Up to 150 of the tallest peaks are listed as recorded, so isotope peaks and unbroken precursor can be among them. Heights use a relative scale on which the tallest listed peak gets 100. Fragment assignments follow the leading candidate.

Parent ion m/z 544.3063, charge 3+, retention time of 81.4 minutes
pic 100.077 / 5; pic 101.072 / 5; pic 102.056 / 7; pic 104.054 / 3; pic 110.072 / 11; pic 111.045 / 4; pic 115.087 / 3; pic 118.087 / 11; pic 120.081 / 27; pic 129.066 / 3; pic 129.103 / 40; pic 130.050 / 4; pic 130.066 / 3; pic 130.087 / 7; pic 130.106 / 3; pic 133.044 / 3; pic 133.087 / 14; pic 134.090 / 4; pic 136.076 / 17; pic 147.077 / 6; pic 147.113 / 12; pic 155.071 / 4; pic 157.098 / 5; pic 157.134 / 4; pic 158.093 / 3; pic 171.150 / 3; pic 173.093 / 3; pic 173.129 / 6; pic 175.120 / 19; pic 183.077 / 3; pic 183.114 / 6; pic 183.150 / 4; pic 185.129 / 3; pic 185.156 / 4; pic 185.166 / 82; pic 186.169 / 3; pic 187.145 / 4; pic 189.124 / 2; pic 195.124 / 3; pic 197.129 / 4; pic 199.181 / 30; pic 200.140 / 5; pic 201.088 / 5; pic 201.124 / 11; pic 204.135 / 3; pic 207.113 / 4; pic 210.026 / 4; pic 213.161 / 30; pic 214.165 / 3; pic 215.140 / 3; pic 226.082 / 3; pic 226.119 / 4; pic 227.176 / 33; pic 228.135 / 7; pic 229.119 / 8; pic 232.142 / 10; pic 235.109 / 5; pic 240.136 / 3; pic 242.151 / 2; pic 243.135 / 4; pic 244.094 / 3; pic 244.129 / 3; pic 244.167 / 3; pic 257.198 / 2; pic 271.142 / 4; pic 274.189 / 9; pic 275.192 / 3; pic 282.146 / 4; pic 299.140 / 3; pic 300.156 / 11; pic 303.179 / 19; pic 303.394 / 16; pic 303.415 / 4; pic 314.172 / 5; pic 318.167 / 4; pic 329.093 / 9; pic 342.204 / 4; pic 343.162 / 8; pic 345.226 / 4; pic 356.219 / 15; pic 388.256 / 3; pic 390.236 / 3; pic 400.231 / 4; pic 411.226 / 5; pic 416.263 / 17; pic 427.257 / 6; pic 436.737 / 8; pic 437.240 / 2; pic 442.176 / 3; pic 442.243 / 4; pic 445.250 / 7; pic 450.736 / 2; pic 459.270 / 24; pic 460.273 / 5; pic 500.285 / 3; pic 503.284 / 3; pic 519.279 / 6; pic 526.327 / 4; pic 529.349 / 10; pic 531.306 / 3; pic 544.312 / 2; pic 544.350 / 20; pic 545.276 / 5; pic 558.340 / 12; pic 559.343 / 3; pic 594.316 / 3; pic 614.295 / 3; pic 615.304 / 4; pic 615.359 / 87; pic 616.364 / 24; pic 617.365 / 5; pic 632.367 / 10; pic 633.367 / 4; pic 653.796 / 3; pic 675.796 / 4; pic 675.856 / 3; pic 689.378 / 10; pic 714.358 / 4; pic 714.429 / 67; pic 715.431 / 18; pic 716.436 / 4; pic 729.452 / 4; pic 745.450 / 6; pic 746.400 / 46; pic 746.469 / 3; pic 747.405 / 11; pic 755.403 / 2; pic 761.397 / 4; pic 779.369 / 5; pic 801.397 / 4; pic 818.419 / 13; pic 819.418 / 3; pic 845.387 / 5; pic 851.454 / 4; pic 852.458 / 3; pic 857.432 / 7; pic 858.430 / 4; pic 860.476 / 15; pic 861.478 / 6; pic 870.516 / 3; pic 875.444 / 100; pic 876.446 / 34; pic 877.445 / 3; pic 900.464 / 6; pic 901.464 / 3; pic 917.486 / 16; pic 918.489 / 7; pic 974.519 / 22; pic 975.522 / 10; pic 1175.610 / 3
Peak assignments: 615.36 -> y6 | 714.43 -> y7 | 129.10 -> b2++ | 120.08 -> imm. F | 459.27 -> y4 | 616.36 -> y6 iso1 | 175.12 -> y1 | 715.43 -> y7 iso1 | 917.49 -> b8 | 818.42 -> b7 | 558.34 -> y5 | 232.14 -> y2 | 102.06 -> imm. E | 918.49 -> b8 iso1 | 900.46 -> b8-NH3 | 460.27 -> y4 iso1 | 617.37 -> y6 iso2 | 801.40 -> b7-NH3 | 271.14 -> internal-NGV | 716.44 -> y7 iso2 | 345.23 -> y3 | 442.24 -> y4-NH3 | 761.40 -> b6 | 901.46 -> b8-NH3 iso1 | 819.42 -> b7 iso1 | 870.52 -> y9 | 559.34 -> y5 iso1 | 158.09 -> y1-NH3 | 500.29 -> b4 | 450.74 -> b8-NH3++ | 257.20 -> b2 | 544.31 -> precursor+++
Putative peptide: KKENFNGVVGVNLGR
Assignment confidence: 0.99
Chemical formula: C71H119N23O21
Precursor error: +1.2 ppm
Intensity explained: 31%
Bonds covered: 11 of 14
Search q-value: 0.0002
Protein: Dihydroorotate dehydrogenase (quinone), mitochondrial (Dhod, P32748)
Taxon: Drosophila melanogaster
Measured neutral mass: 1629.897 Da

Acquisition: The sample derives from Drosophila melanogaster. Digestion of the proteins employed trypsin. Fragmentation method: HCD.